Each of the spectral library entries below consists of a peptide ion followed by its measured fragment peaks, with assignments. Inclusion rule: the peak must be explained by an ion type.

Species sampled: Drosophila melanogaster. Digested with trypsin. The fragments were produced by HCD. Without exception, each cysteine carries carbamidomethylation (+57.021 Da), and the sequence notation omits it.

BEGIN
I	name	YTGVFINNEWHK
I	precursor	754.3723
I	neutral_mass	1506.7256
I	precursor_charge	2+
  peak 1087.536 / 100 = y8
  peak 120.081 / 82 = immonium F
  peak 136.076 / 80 = immonium Y
  peak 304.130 / 79 = b3-H2O
  peak 940.467 / 66 = y7
  peak 237.124 / 65 = a2
  peak 827.384 / 60 = y6
  peak 129.103 / 50 = y1-H2O
  peak 1243.629 / 47 = y10
  peak 265.119 / 46 = b2
  peak 393.214 / 44 = a4
  peak 284.173 / 35 = y2
  peak 322.142 / 34 = b3
  peak 110.072 / 32 = immonium H
  peak 258.145 / 31 = int TGV
  peak 470.253 / 24 = y3
  peak 147.113 / 23 = y1
  peak 247.108 / 21 = b2-H2O
  peak 375.203 / 17 = int FIN
  peak 405.212 / 16 = int TGVF
  peak 1070.519 / 15 = y8-NH3
  peak 421.209 / 13 = b4
  peak 713.339 / 13 = y5
  peak 810.354 / 13 = y6-NH3
  peak 266.162 / 13 = y2-H2O
  peak 1069.523 / 12 = y8-H2O
  peak 304.166 / 11 = int GVF
  peak 130.087 / 11 = y1-NH3
  peak 228.135 / 10 = int IN
  peak 324.147 / 9 = int WH
END
Posterior probability: 99%

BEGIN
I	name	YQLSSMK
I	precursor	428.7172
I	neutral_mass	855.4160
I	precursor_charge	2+
  peak 136.076 / 100 = immonium Y
  peak 129.103 / 39 = y1-H2O
  peak 565.304 / 32 = y5
  peak 147.113 / 25 = y1
  peak 676.336 / 21 = y6-NH3
  peak 130.087 / 17 = y1-NH3
  peak 292.131 / 12 = b2
  peak 101.072 / 10 = immonium Q
  peak 452.218 / 9 = y4
  peak 693.365 / 7 = y6
  peak 104.054 / 6 = immonium M
  peak 275.103 / 6 = b2-NH3
  peak 278.154 / 5 = y2
  peak 365.186 / 4 = y3
  peak 347.182 / 4 = y6 2+
END
Posterior probability: 99%

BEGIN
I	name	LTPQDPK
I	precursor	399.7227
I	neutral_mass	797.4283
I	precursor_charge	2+
  peak 244.167 / 100 = y2
  peak 341.147 / 88 = int PQD
  peak 187.145 / 88 = a2
  peak 584.306 / 77 = y5
  peak 129.103 / 39 = y1-H2O
  peak 147.113 / 37 = y1
  peak 215.140 / 34 = b2
  peak 101.072 / 17 = immonium Q
  peak 130.087 / 16 = y1-NH3
  peak 226.156 / 14 = y2-H2O
  peak 359.194 / 8 = y3
  peak 685.354 / 4 = y6
END
Posterior probability: 98%